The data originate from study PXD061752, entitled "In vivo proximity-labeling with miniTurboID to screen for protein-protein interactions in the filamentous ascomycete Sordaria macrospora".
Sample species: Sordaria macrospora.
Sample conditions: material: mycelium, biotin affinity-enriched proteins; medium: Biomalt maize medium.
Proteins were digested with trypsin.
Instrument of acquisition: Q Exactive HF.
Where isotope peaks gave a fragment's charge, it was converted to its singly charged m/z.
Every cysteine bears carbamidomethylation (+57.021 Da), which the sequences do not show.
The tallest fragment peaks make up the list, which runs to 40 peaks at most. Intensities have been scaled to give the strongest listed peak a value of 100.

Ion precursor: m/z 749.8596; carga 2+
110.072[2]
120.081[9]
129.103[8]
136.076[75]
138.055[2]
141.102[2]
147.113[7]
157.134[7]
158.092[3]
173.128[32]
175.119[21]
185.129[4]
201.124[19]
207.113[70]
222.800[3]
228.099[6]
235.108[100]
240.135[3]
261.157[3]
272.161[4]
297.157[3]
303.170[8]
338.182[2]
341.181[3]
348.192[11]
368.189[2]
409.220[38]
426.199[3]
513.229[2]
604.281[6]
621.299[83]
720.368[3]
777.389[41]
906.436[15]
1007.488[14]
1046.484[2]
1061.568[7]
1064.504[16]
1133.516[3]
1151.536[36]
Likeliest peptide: YALSGTEGVPDAYR
ID confidence: 99%
PTMs: none | Mass error: -3.6 ppm | Explained intensity: 88% | Backbone bonds with an ion: 11 of 13 | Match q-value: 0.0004 | Taxon: Sordaria macrospora | Measured neutral mass: 1497.705 Da | Order not fixed by the main ion series: Y1-A2, P10-D11
Ion assignments: 235.108 -> b2, 621.299 -> y5, 136.076 -> immonium Y, 207.113 -> a2, 777.389 -> y7, 409.220 -> y3, 1151.536 -> y11, 173.128 -> internal LS-CO, 175.119 -> y1, 201.124 -> internal LS, 1064.504 -> y10, 906.436 -> y8, 1007.488 -> y9, 348.192 -> b3, 157.134 -> internal AL-CO, 272.161 -> internal ALS, 185.129 -> internal AL, 720.368 -> y6, 1133.516 -> y11-H2O, 158.092 -> y1-NH3, 338.182 -> y2, 1046.484 -> y10-H2O